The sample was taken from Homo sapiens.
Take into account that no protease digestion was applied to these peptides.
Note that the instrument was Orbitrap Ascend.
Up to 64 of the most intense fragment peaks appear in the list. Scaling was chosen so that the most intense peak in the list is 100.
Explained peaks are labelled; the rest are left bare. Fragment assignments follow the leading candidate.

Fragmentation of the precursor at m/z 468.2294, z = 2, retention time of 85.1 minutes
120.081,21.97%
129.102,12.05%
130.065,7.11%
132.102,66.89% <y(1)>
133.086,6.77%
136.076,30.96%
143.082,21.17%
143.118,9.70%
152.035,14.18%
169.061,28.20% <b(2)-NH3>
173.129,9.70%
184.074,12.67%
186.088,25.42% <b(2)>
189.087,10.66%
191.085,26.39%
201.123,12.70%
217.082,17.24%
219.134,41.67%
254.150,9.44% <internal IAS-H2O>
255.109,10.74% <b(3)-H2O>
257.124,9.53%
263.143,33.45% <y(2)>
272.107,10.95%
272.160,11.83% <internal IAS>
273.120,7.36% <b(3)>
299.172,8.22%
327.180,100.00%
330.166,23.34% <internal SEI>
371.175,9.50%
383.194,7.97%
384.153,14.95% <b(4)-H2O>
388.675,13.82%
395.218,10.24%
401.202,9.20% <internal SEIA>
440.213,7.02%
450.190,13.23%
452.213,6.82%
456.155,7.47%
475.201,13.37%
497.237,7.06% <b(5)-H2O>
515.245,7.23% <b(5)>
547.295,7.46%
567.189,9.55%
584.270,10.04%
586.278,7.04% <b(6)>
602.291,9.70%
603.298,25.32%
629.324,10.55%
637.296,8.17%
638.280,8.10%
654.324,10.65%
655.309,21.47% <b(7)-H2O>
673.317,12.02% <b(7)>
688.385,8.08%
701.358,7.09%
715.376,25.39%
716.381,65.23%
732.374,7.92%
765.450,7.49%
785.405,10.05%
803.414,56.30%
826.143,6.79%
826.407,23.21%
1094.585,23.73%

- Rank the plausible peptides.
  GQSEIASML
Estimated confidence: 99%